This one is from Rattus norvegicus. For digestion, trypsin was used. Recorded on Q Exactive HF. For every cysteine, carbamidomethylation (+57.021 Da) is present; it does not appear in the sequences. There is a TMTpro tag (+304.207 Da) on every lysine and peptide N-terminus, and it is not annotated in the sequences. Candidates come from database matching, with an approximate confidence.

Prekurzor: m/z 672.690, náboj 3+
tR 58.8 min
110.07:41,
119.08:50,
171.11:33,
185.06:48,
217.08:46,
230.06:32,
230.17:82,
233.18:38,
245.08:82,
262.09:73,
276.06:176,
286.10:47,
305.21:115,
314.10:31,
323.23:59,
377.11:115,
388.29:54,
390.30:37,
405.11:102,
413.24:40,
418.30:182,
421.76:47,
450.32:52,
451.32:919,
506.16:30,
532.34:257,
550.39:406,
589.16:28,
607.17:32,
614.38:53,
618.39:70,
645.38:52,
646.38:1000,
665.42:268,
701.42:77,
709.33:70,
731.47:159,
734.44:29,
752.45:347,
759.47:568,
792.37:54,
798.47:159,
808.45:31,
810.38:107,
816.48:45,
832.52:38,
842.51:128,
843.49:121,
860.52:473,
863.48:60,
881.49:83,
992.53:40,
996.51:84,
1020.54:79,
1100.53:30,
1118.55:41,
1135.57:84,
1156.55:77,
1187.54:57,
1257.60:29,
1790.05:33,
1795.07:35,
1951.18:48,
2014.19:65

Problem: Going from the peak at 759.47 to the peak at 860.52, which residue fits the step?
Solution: It works out to 101.05, which fits threonine (T) (residue mass 101.05).

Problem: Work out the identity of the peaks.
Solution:
y1+: 451.32
y2+: 550.39
y3+: 665.42
y4+: 752.45
y5+: 881.49
y6+: 996.51
y7+: 1156.55
y8+: 1257.60
b1+: 418.30
b2+: 532.34
b3+: 646.38
b4+: 759.47
b5+: 860.52
b7+: 1135.57
y4-H2O+: 734.44
y5-H2O+: 863.48
b5-H2O+: 842.51
b5-NH3+: 843.49
b7-NH3+: 1118.55
a1+: 390.30
a3+: 618.39
a4+: 731.47
a5+: 832.52
int. ES: 217.08
int. DE: 245.08
int. TC: 262.09
int. CD: 276.06
int. TCD: 377.11
int. CDE: 405.11
int. TCDE: 506.16
tag ion: 305.21

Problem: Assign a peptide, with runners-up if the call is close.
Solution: LNNLTCDESDVK
Confidence: confident
Other possibilities: nothing close